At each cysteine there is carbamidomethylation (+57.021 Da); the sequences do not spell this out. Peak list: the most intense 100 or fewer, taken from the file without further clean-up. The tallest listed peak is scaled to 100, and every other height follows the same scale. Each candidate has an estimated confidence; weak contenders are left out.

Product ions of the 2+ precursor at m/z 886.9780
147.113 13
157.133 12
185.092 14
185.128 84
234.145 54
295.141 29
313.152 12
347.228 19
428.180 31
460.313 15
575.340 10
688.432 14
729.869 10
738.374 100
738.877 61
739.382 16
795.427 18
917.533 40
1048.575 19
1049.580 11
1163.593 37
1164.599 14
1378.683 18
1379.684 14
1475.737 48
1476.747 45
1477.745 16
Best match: LALPSQDMTQLDLLSK
Certainty: very strong
Chemical formula: C77H133N19O26S; Theoretical neutral mass: 1771.9390 Da; Precursor mass error: +1.4 ppm; Explained intensity: 98%; Cleavages seen: 12 of 15; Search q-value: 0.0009; Order not shown by the fragments: L1-A2, S5-Q6, T9-Q10
Assigned peaks: 147.113: y1; 157.133: a2; 185.092: int(PS); 185.128: b2; 234.145: y2; 295.141: int(PSQ-H2O); 313.152: int(PSQ); 347.228: y3; 428.180: int(PSQD); 460.313: y4; 575.340: y5; 688.432: y6; 729.869: y13-NH3++; 738.374: y13++; 738.877: y13++ iso1; 739.382: y13++ iso2; 917.533: y8; 1048.575: y9; 1049.580: y9 iso1; 1163.593: y10; 1164.599: y10 iso1; 1378.683: y12; 1379.684: y12 iso1; 1475.737: y13; 1476.747: y13 iso1; 1477.745: y13 iso2

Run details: Virions purified by sucrose gradient, lysed in 0.5% SDS at 65°C, TCA precipitated, reduced with DTT, alkylated with iodoacetamide, trypsin digested; nanoLC-MS/MS on EASY-nLC 1200 with Q Exactive Plus, Mascot search. Protease for the digest: trypsin. The instrument was Q Exactive Plus.